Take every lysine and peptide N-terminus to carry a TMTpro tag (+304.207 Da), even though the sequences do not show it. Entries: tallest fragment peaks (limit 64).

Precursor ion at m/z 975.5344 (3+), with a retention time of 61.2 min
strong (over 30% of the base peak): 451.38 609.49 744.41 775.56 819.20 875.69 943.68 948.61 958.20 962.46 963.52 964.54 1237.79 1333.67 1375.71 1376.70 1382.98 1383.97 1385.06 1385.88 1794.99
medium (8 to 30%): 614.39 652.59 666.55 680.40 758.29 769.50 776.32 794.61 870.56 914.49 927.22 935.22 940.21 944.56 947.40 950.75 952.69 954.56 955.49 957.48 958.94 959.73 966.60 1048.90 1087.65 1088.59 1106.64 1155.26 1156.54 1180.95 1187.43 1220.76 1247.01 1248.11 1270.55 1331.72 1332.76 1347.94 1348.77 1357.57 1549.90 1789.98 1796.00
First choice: SFTETMSSLSPGKPWQTK (confidence 0.99)
PTMs: only the fixed ones
Elemental formula: C113[13C]21H213N25[15N]6O38S
Backbone bonds with an ion: 10 of 17
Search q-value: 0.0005
Organism: Homo sapiens
Peak assignments: y5 963.52, y8(2+) 775.56, y9(2+) 819.20, y1 451.38, b10 1375.71, b10 M+1 1376.70, y5 M+1 964.54, y10(2+) 875.69, b17(2+) 1237.79, y12(2+) 962.46, b5 870.56, y8 1549.90, b4 769.50, y3 680.40, b16(2+) 1187.43

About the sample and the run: Organism: Homo sapiens. HEK293T cells were subjected to Torin1 treatment or withdrawal of single amino acids, and newly synthesized proteins were labelled with azidohomoalanine, enriched on streptavidin and quantified by TMTpro 16plex. Conditions of this sample: strain: HEK293T; material: cultured cells; extract: AHA-labelled newly synthesized proteins, streptavidin enrichment. Proteins were digested with trypsin. The instrument in this experiment was Orbitrap Fusion Lumos; ions were fragmented by CID. Fragment tolerance: 0.5 m/z.